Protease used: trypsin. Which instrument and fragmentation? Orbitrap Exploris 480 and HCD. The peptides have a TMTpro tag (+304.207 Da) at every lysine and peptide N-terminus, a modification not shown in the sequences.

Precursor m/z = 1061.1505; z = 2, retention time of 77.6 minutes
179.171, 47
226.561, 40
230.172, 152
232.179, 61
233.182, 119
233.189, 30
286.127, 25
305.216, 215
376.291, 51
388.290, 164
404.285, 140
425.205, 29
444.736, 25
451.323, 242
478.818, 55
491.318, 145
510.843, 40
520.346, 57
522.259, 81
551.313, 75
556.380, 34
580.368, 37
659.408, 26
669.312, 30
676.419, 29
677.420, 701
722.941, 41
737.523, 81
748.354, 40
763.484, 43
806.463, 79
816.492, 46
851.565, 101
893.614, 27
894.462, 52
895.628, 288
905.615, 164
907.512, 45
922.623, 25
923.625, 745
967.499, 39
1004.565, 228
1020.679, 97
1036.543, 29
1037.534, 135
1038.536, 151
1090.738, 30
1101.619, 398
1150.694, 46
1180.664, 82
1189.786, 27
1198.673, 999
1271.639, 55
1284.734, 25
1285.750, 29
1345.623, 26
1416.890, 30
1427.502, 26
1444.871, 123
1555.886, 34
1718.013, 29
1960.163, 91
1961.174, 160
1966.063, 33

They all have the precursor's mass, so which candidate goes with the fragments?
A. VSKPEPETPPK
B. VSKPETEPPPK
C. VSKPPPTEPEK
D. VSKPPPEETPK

The peptide is VSKPPPTEPEK (C). b and y ions matched: 9 for A, 9 for B, 16 for C and 11 for D.

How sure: 99%
What each peak is: y1 (451.323), y2 (580.368), y3 (677.420), y4 (806.463), y5 (907.512), y6 (1004.565), y7 (1101.619), y7^2 (551.313), y8 (1198.673), y10 (1718.013), b1 (404.285), b2 (491.318), b3 (923.625), b4 (1020.679), b8 (1444.871), b8^2 (722.941), y3-H2O (659.408), y8-H2O (1180.664), b3-H2O (905.615), a1 (376.291), a3 (895.628), int(PPTE) (425.205), int(SK) (520.346), int(PPPTE) (522.259), cleaved tag (305.216)